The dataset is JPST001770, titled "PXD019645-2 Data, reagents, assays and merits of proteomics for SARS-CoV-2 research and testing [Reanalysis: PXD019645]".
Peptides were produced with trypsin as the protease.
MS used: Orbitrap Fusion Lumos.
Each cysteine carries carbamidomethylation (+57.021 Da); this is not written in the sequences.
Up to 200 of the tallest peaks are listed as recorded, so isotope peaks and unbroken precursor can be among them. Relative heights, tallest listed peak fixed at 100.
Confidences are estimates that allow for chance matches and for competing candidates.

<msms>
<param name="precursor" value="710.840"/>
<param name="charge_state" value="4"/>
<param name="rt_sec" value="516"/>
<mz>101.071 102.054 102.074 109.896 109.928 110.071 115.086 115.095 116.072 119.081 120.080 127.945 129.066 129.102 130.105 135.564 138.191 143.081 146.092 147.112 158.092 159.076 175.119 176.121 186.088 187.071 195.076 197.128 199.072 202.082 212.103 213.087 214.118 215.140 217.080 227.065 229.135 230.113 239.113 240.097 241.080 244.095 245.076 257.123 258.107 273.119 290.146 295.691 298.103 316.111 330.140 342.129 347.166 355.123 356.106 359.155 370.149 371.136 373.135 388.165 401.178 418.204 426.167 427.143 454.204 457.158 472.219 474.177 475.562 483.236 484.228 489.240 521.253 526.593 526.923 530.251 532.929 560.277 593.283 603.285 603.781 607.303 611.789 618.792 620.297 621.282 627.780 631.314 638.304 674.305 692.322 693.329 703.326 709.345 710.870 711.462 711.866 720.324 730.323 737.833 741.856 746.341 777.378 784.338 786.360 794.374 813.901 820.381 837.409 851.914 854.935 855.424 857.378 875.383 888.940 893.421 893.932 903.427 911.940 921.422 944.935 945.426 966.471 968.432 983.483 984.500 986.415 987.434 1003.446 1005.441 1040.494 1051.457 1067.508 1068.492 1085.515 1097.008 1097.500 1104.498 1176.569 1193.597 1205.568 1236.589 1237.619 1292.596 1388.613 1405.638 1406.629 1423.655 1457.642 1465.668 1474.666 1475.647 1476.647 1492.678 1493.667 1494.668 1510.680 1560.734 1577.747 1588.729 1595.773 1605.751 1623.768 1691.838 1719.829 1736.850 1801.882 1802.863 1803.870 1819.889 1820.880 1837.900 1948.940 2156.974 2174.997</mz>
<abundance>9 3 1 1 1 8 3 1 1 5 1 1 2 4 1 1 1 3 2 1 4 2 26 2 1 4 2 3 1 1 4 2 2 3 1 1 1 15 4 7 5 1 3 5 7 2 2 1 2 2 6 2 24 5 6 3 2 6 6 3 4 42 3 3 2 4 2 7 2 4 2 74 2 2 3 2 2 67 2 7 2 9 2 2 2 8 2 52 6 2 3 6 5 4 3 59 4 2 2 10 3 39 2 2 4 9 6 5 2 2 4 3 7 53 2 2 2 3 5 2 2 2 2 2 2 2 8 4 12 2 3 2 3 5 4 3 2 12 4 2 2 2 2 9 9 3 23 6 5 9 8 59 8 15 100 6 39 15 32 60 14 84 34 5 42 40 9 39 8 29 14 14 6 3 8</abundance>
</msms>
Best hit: QQMLHAQTFHSNSLLTQEDAAAAGDR (very strong)
Modifications: none
Elemental formula: C118H186N38O42S
Monoisotopic mass: 2839.3308 Da
Bond coverage: 20 of 25
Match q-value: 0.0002
Neutral mass: 2839.331 Da
Labelled peaks:
101.071  a(1)+
102.054  Imm-E
102.074  a(1)+ isotope
110.071  Imm-H
115.086  AA-CO internal
120.080  Imm-F
129.066  AG internal
143.081  AA internal
158.092  y(1)-NH3+
159.076  DA-CO internal
175.119  y(1)+
176.121  y(1)+ isotope
187.071  DA internal
197.128  LT-H2O internal
202.082  SN internal
212.103  QT-H2O internal
214.118  AAA internal
215.140  LT internal
217.080  ED-CO internal
227.065  ED-H2O internal
230.113  QT internal
239.113  b(2)-H2O+
240.097  b(2)-NH3+
245.076  ED internal
257.123  b(2)+
258.107  QE internal
273.119  y(2)-NH3+
290.146  y(2)+
298.103  EDA-H2O internal
316.111  EDA internal
330.140  y(3)-NH3+
347.166  y(3)+
355.123  QED-H2O internal
359.155  TQE internal
371.136  b(3)-NH3+
373.135  QED internal
388.165  b(3)+
401.178  y(4)-NH3+
418.204  y(4)+
472.219  y(5)-NH3+
483.236  b(4)-H2O+
489.240  y(5)+
560.277  y(6)+
611.789  b(10)++
620.297  b(5)-H2O+
621.282  b(5)-NH3+
631.314  y(7)+
638.304  b(5)+
692.322  b(6)-NH3+
703.326  b(12)-H2O++
746.341  y(8)+
820.381  b(7)-NH3+
837.409  b(7)+
857.378  y(9)-H2O+
875.383  y(9)+
921.422  b(8)-NH3+
983.483  b(17)++
986.415  y(10)-NH3+
1003.446  y(10)+
1067.508  b(9)-H2O+
1068.492  b(9)-NH3+
1085.515  b(9)+
1097.008  b(19)-NH3++
1104.498  y(11)+
1405.638  b(12)-H2O+
1406.629  b(12)-NH3+
1423.655  b(12)+
1492.678  b(13)-H2O+
1493.667  b(13)-NH3+
1494.668  b(13)-NH3+ isotope
1510.680  b(13)+
1595.773  a(14)+
1605.751  b(14)-H2O+
1623.768  b(14)+
1719.829  b(15)-NH3+
1736.850  b(15)+
1819.889  b(16)-H2O+
1820.880  b(16)-H2O+ isotope
1837.900  b(16)+
1948.940  b(17)-NH3+